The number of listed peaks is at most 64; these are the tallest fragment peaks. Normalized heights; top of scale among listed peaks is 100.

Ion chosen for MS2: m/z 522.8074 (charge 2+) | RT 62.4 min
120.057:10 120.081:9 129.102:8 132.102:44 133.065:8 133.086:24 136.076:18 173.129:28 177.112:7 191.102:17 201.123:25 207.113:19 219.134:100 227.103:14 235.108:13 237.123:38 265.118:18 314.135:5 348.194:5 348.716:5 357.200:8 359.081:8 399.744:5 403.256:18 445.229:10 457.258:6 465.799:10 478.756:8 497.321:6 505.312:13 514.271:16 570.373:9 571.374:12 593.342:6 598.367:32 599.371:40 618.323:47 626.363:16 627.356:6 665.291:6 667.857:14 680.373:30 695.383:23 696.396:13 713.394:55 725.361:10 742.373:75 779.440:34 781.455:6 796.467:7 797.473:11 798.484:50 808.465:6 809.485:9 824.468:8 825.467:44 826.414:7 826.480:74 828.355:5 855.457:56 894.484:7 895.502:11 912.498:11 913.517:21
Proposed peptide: QRLVESISL
How sure: firm
Calculated monoisotopic mass: 1043.5975 Da | Error: +2.6 ppm | Intensity explained: 38% | Protein: E3 ubiquitin-protein ligase RNF213 (RNF213, Q63HN8) | Protein positions: 2599-2607 | Organism: Homo sapiens | Residues the ladder does not order: Q1-V4
Assigned peaks:
132.102,y1 +L
219.134,y2 +S
497.321,b4
626.363,b5 +E
713.394,b6 +S
357.200,b6 2+
826.480,b7 +I
913.517,b8 +S
457.258,b8 2+
201.123,y2-H2O
695.383,b6-H2O
348.194,b6-H2O 2+
808.465,b7-H2O
895.502,b8-H2O
598.367,a5
798.484,a7

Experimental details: The sample comes from Homo sapiens. Recorded for this sample: extract: HLA-I bound peptides (immunoprecipitation). Peptides analyzed as is, no protease digest. Instrument = Orbitrap Fusion Lumos; fragmentation = HCD.